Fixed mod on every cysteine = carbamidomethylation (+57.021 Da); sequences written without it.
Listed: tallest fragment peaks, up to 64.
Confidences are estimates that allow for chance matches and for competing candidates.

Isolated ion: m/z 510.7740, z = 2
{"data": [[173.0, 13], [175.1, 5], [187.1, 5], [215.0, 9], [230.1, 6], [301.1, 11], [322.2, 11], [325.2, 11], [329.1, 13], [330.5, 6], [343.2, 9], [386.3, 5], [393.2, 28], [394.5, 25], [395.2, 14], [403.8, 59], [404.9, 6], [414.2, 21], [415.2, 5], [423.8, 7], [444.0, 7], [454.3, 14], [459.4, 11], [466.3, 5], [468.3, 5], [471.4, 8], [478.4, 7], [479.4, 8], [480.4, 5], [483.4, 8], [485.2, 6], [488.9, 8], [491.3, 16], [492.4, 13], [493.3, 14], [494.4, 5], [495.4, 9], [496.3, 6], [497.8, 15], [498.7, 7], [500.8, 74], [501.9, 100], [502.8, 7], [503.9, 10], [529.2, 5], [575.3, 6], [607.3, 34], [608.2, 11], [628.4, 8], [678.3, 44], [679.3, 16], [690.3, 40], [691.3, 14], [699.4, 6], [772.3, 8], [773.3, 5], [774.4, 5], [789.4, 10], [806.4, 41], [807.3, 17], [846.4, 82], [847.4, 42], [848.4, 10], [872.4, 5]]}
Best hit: LTQAVDAFR, probability 99%
PTMs: none
Calculated monoisotopic mass: 1019.5400 Da
Mass error: -6.4 ppm
Cleavages seen: 7 of 8
Neutral mass: 1019.533 Da
Order not fixed by the main ion series: V5-D6
Fragment matches:
501.9 prec-H2O++
846.4 b8
403.8 y7++
678.3 y6
847.4 b8 iso1
806.4 y7
607.3 y5
393.2 y3
414.2 b4
807.3 y7 iso1
679.3 y6 iso1
454.3 y8++
322.2 y2
608.2 y5 iso1
325.2 b3-H2O
215.0 b2
343.2 b3
628.4 b6
699.4 b7
175.1 y1
187.1 a2
386.3 a4
415.2 b4 iso1

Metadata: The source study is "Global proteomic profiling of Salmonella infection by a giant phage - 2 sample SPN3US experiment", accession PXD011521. The sample was digested using trypsin. Run on LTQ Orbitrap Velos. The fragment scans are low resolution (about ±0.5 m/z).